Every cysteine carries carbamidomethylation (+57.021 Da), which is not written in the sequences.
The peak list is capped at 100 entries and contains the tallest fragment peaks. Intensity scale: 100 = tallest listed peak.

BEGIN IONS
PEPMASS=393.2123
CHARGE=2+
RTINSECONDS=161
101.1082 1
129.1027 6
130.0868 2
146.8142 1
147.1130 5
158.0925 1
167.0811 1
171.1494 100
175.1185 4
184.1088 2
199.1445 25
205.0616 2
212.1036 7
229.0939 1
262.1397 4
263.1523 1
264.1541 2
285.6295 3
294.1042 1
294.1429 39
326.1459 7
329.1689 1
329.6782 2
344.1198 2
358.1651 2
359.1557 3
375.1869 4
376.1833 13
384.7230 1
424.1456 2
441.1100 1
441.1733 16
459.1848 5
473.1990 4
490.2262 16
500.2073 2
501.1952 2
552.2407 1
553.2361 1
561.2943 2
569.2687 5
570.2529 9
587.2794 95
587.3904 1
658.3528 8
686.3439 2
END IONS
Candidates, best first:
  VVPNNDK	almost certain
Modifications: none
Calculated monoisotopic mass: 784.4079 Da
Precursor mass error: +2.7 ppm
Share of listed intensity explained: 88%
Bonds covered: 6 of 6
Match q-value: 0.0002
Residues the ladder does not order: none
Assigned peaks: 101.1082 -> immonium K; 129.1027 -> y1-H2O; 130.0868 -> y1-NH3; 147.1130 -> y1; 171.1494 -> a2; 184.1088 -> internal PN-CO; 199.1445 -> b2; 212.1036 -> internal PN; 229.0939 -> internal NN; 262.1397 -> y2; 285.6295 -> y5-NH3^2; 294.1429 -> y5^2; 326.1459 -> internal PNN; 344.1198 -> internal NND; 359.1557 -> y3-NH3; 376.1833 -> y3; 441.1733 -> internal PNND; 473.1990 -> y4-NH3; 490.2262 -> y4; 569.2687 -> y5-H2O; 570.2529 -> y5-NH3; 587.2794 -> y5; 686.3439 -> y6

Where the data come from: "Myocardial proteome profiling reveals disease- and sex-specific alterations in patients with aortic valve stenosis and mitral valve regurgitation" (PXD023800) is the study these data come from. Sample source (organism): Homo sapiens. Left ventricular myocardial biopsies from patients with aortic valve stenosis, mitral valve regurgitation and healthy donor hearts were profiled by label-free proteomics to find disease- and sex-specific protein changes. Individual samples were measured on an Orbitrap Fusion, and a pooled reference peptide mix from all groups was measured on a Q Exactive HF-X. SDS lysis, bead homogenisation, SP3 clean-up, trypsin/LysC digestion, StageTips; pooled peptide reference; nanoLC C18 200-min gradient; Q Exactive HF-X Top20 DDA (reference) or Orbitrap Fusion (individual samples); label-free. Sample details: run type: pooled QC; method: Q Exactive HF-X, label-free data-dependent acquisition, unfractionated. Proteolysis: trypsin. Fragmented by HCD.